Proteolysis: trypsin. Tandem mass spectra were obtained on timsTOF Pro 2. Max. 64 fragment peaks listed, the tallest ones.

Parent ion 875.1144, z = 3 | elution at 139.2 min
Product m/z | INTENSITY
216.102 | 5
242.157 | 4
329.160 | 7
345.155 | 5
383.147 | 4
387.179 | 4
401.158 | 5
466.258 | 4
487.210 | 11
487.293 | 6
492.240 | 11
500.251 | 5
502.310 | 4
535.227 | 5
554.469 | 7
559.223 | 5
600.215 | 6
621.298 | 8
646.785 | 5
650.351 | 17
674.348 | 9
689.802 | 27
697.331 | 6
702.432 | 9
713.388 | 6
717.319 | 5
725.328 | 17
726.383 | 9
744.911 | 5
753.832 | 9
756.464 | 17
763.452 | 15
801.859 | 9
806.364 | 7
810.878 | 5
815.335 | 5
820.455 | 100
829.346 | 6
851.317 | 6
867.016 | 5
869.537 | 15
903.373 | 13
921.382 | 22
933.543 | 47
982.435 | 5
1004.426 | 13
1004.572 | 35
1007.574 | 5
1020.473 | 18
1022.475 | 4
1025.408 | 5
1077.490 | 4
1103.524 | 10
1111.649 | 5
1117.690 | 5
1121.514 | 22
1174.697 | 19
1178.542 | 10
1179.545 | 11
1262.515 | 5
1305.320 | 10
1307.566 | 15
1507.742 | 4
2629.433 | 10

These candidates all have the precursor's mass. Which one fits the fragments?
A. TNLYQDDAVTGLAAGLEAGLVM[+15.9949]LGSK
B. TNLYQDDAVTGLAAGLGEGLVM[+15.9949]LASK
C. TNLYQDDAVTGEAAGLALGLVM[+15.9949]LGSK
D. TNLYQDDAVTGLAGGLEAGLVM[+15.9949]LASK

Answer: C (TNLYQDDAVTGEAAGLALGLVM[+15.9949]LGSK).

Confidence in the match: 99%
What each peak is: 650.351 = y6, 763.452 = y7, 820.455 = y8, 933.543 = y9, 1004.572 = y10, 1174.697 = y12, 216.102 = b2, 492.240 = b4, 921.382 = b8, 1020.473 = b9, 1121.514 = b10, 1178.542 = b11, 1307.566 = b12, 756.464 = y8-CH4SO, 717.319 = b6-H2O, 903.373 = b8-H2O, 1179.545 = b11 isotope